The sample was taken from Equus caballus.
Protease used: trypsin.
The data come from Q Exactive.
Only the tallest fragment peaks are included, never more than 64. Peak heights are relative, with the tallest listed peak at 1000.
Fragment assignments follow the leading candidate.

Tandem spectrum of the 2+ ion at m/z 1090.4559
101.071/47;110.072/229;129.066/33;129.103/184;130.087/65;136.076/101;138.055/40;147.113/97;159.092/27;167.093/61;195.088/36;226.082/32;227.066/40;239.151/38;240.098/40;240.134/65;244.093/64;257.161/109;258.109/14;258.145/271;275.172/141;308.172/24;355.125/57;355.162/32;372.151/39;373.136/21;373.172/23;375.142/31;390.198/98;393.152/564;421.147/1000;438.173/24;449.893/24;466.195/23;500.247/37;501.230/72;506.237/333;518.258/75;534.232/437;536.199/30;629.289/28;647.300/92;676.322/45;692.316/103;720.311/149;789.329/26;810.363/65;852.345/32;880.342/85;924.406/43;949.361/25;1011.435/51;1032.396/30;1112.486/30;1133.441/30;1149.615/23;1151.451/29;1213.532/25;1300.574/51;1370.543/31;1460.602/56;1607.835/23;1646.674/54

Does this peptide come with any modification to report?
Yes, it bears cyclisation to pyroglutamate on the N-terminus and carbamidomethylation on C7.

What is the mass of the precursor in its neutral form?
2178.897 Da = 2 × (m/z − 1.00728).

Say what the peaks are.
[(147.113, "y1"), (275.172, "y2"), (390.198, "y3"), (518.258, "y4"), (647.300, "y5"), (810.363, "y6"), (924.406, "y7"), (1011.435, "y8"), (1112.486, "y9"), (1213.532, "y10"), (1300.574, "y11"), (1460.602, "y12"), (1646.674, "y13"), (227.066, "b2"), (421.147, "b4"), (534.232, "b5"), (720.311, "b6"), (880.342, "b7"), (1370.543, "b12"), (129.103, "y1-H2O"), (130.087, "y1-NH3"), (257.161, "y2-H2O"), (258.145, "y2-NH3"), (373.172, "y3-NH3"), (500.247, "y4-H2O"), (501.230, "y4-NH3"), (629.289, "y5-H2O"), (949.361, "b8-H2O"), (1151.451, "b10-H2O"), (393.152, "a4"), (506.237, "a5"), (692.316, "a6"), (852.345, "a7"), (167.093, "GH-CO internal"), (195.088, "GH internal"), (240.098, "EQ-H2O internal"), (244.093, "QD internal"), (258.109, "EQ internal"), (308.172, "GHL internal"), (355.125, "EQD-H2O internal"), (372.151, "QDQ internal"), (373.136, "EQD internal"), (466.195, "TSNY internal"), (536.199, "YEQD internal"), (101.071, "immonium Q"), (110.072, "immonium H"), (136.076, "immonium Y"), (159.092, "immonium W")]

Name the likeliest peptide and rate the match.
[Gln->pyro-Glu]-QDGHLWC[Carbamidomethyl]STTSNYEQDQK - confident, 99%

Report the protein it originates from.
Fibronectin (FN1, Q28377), residues 380 to 397.

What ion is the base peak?
At m/z 421.147 the ion is b4, which denotes the first 4 residues (QDGH), charge 1+.

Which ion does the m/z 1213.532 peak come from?
For m/z 1213.532, the assignment is y10: the last 10 residues (TTSNYEQDQK), charge 1+.